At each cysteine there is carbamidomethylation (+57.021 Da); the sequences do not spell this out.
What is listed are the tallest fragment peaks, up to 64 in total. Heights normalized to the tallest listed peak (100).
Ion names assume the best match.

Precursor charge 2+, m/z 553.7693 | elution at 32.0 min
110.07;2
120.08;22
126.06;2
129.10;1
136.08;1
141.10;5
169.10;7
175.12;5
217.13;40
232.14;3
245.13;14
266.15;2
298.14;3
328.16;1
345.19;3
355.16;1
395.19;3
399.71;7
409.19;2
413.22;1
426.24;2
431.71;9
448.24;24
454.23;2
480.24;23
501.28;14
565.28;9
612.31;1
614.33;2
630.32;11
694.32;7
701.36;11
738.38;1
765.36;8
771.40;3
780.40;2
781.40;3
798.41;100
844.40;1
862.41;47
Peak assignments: imm F at 120.08, int(PA-CO) at 141.10, int(PA) at 169.10, y1+ at 175.12, a2+ at 217.13, b2+ at 245.13, int(PPA) at 266.15, int(PAE) at 298.14, y3-CH4SO+ at 345.19, int(PAEG) at 355.16, int(PPAE) at 395.19, y8-CH4SO++ at 399.71, y3+ at 409.19, b4+ at 413.22, y8++ at 431.71, y9-CH4SO++ at 448.24, int(PAEGV) at 454.23, y9++ at 480.24, y5+ at 565.28, y6-CH4SO+ at 630.32, y6+ at 694.32, y7-CH4SO+ at 701.36, y7+ at 765.36, y8-CH4SO+ at 798.41, y8-H2O+ at 844.40, y8+ at 862.41
Top hit: FPPAEGVSM(ox)R
Assignment confidence: 0.99
Modified residues: oxidation on M9
Elemental formula: C48H75N13O15S
Calculated mass: 1105.5226 Da
Explained intensity: 90%
Bonds covered: 7 of 9
Protein: Transmembrane protease serine 11B (TMPRSS11B, Q86T26)
Organism: Homo sapiens
Order not shown by the fragments: G6-V7, S8-M9

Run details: Biological source: Homo sapiens. Digestion: trypsin. Precursor fragmentation: HCD.